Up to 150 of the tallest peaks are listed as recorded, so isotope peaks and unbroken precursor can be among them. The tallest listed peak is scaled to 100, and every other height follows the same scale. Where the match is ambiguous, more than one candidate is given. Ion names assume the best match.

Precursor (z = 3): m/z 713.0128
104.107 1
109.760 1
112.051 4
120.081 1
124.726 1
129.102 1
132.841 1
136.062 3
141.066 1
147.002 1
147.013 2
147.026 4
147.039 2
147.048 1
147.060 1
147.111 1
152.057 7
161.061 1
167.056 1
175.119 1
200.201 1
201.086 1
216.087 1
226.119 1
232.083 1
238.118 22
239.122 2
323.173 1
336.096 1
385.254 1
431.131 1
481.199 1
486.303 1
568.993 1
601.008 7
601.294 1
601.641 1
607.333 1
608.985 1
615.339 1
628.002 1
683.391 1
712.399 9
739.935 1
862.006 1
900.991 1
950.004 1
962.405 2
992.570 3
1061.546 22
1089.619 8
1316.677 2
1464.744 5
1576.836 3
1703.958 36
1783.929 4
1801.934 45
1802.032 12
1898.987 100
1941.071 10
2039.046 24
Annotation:
175.12 y1
385.25 y3
486.30 y4
615.34 y5
1316.68 y11
1576.84 y13
1801.93 y15
1898.99 y16
950.00 y16^2+
336.10 b3
683.39 y12-H3PO4^2+
739.94 y13-H3PO4^2+
1703.96 y15-H3PO4
1783.93 y15-H2O
141.07 b2-H3PO4
238.12 b3-H3PO4
226.12 int(PQ)
323.17 int(PPQ)
120.08 immonium F
239.12 b3-H3PO4 13C
Peptide: S(+79.97)APPQLFARPLS(+79.97)PETPIR
Est. probability: 99%
Other contenders: none
PTMs: phosphorylation on S1 and phosphorylation on S12
Calculated monoisotopic mass: 2136.0170 Da
Backbone bonds with an ion: 8 of 17
Measured neutral mass: 2136.017 Da

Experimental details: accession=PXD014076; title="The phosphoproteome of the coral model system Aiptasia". Sample species: Exaiptasia diaphana. Experimental condition: material: whole anemones; extract: TiO2 phosphopeptide enrichment after high pH fractionation. The protein sample was treated with trypsin for digestion. The software merged each recognised isotope cluster into one peak at charge 1.